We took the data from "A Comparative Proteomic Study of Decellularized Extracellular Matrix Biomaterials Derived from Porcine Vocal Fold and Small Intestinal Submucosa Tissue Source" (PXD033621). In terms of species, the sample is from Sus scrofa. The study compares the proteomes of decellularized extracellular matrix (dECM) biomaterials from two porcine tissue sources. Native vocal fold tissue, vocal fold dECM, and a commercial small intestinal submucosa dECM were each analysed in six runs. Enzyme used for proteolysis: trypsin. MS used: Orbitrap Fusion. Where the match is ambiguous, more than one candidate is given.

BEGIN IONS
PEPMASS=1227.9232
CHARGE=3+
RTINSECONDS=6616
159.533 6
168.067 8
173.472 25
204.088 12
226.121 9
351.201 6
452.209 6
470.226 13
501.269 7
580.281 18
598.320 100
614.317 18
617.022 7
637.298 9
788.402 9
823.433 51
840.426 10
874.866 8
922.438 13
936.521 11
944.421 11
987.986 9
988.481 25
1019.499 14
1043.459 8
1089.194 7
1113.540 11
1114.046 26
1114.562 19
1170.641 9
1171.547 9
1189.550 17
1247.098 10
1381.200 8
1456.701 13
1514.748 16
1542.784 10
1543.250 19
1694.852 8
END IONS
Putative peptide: TGDAGPVGPP[Oxidation]GPP[Oxidation]GP[Oxidation]PGPPGPPSGGFDFSFLPQPPQEK
Posterior probability: 0.35
Alternatives: another sequence or form [0.65]
Annotation:
- PQ internal, 226.121
- y4, 501.269
- b7-H2O, 580.281
- y5, 598.320
- b8-H2O, 637.298
- y7, 823.433
- b11, 922.438
- y8, 936.521
- y18++, 987.986
- b12, 1019.499
- y21++, 1113.540
- y21++ M+1, 1114.046
- b14-H2O, 1171.547
- b14, 1189.550
- y24++, 1247.098
- y29-H2O++, 1456.701